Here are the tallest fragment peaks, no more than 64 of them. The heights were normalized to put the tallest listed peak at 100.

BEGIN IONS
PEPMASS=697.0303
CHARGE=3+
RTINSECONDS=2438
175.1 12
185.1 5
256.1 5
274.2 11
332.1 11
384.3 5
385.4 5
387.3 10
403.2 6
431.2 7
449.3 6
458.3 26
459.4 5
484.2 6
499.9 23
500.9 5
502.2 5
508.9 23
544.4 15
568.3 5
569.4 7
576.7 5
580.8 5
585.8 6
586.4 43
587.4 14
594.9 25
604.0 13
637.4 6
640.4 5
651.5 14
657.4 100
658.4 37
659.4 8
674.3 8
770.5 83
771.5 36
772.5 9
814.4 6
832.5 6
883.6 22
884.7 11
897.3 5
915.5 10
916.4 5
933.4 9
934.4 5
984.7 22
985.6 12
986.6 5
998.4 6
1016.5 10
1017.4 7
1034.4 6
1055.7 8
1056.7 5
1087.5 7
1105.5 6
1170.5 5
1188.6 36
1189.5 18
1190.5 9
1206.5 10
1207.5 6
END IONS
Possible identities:
1. TN(deam)DVAGDGTTTATLLAQAIVR (confidence 0.98)
Theoretical neutral mass: 2088.0699 Da | Precursor error: -0.4 ppm | Share of listed intensity explained: 85% | Backbone bonds with an ion: 16 of 20 | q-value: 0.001 | Observed mass: 2088.069 Da | Order not shown by the fragments: T1-D3, G6-D7, G8-T9
Assignments: [(175.1, "y1"), (256.1, "y2-H2O"), (274.2, "y2"), (332.1, "b3"), (387.3, "y3"), (403.2, "a4"), (431.2, "b4"), (458.3, "y4"), (459.4, "y4 13C"), (484.2, "b5-H2O"), (502.2, "b5"), (508.9, "b11-H2O++"), (544.4, "b12-H2O++"), (569.4, "y5-NH3"), (586.4, "y5"), (587.4, "y5 13C"), (594.9, "b13-H2O++"), (604.0, "b13++"), (640.4, "y6-NH3"), (651.5, "b14-H2O++"), (657.4, "y6"), (658.4, "y6 13C"), (674.3, "b7"), (770.5, "y7"), (771.5, "y7 13C"), (814.4, "b9-H2O"), (832.5, "b9"), (883.6, "y8"), (884.7, "y8 13C"), (915.5, "b10-H2O"), (933.4, "b10"), (934.4, "b10 13C"), (984.7, "y9"), (985.6, "y9 13C"), (1016.5, "b11-H2O"), (1034.4, "b11"), (1055.7, "y10"), (1056.7, "y10 13C"), (1087.5, "b12-H2O"), (1105.5, "b12"), (1188.6, "b13-H2O"), (1189.5, "b13-H2O 13C"), (1206.5, "b13"), (1207.5, "b13 13C")]

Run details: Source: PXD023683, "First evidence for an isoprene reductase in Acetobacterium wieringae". Experimental condition: organism: enrichment culture (Acetobacterium wieringae and Comamonas sp.); material: cells; medium: H2/bicarbonate minimal medium; treatment: no isoprene; time: 10 days. Digestion was done with trypsin. The mass spectrometer used was Orbitrap Fusion Lumos, with HCD as the fragmentation method. Low-resolution MS/MS; allow 0.5 m/z on fragment masses.